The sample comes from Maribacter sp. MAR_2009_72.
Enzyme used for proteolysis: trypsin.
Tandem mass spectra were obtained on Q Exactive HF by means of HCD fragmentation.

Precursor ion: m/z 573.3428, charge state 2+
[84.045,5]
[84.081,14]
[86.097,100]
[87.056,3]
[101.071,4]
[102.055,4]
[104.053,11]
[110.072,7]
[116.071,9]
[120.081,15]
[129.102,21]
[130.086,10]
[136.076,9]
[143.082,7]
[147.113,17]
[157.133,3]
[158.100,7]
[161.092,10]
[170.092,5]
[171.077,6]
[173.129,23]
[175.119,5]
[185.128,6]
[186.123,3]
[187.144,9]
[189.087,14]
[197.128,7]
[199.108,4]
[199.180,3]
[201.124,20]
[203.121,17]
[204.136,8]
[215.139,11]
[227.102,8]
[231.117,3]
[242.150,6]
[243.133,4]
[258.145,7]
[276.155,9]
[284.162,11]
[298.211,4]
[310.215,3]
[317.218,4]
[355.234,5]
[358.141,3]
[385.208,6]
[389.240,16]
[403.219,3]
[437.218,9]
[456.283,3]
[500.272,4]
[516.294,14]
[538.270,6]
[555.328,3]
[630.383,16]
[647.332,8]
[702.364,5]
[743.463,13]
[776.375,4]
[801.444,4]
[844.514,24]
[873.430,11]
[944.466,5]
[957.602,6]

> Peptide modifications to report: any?
No.

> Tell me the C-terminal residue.
Lysine, written K.

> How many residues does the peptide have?
It contains 10 residues.

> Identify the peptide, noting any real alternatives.
STITILQIEK - 0.99

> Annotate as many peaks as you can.
86.097: imm L/I; 844.514: y7; 129.102: y1-H2O; 147.113: y1; 389.240: y3; 630.383: y5; 84.081: imm K-NH3; 189.087: b2; 743.463: y6; 215.139: internal TI; 284.162: b3-H2O; 130.086: y1-NH3; 161.092: a2; 187.144: internal TI-CO; 276.155: y2; 197.128: internal TI-H2O; 258.145: y2-H2O; 385.208: b4-H2O; 171.077: b2-H2O; 957.602: y8; 242.150: internal LQ; 84.045: imm E-H2O; 355.234: internal ILQ; 243.133: internal IE; 101.071: imm Q; 500.272: y4-NH3; 102.055: imm E; 403.219: b4; 456.283: internal TILQ
Apparently also in the isolation window: SLAPEMPFPR/2 at m/z 572.79, with 175.119: y1; 201.124: b2; 516.294: y4; 647.332: y5; 776.375: y6; 873.430: y7; 944.466: y8